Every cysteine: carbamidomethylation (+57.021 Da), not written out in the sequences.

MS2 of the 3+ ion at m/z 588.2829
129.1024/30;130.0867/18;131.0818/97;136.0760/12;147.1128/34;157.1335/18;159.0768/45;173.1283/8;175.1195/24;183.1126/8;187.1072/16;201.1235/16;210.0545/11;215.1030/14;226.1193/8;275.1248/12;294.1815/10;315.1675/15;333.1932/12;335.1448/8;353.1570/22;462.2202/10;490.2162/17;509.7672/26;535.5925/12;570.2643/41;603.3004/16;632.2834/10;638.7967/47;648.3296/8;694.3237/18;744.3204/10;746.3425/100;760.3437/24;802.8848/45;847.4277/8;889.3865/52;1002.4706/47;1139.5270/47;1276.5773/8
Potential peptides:
  SAISQHHIEQCRPQ(deam)A (65%)
  SAISQHHIEQ(deam)CRPQA (20%)
Localization is not certain.
Protein match: Asparagine synthetase [glutamine-hydrolyzing] (asns-2, Q21463)
Species: Caenorhabditis elegans
Observed mass: 1761.827 Da
What each peak is under the best match: 131.0818 [a2], 159.0768 [b2], 173.1283 [IS-CO internal], 183.1126 [IS-H2O internal], 201.1235 [IS internal], 275.1248 [HH internal], 335.1448 [SQH-H2O internal], 353.1570 [SQH internal], 490.2162 [SQHH internal], 535.5925 [y13+++], 570.2643 [y9++], 632.2834 [y5], 638.7967 [y10++], 746.3425 [y12++], 760.3437 [y6], 802.8848 [y13++], 889.3865 [y7], 1002.4706 [y8], 1139.5270 [y9], 1276.5773 [y10]

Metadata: Species in the dataset: Caenorhabditis elegans and Homo sapiens. Digest: trypsin. Spectra were acquired by HCD fragmentation; the instrument was Q Exactive HF.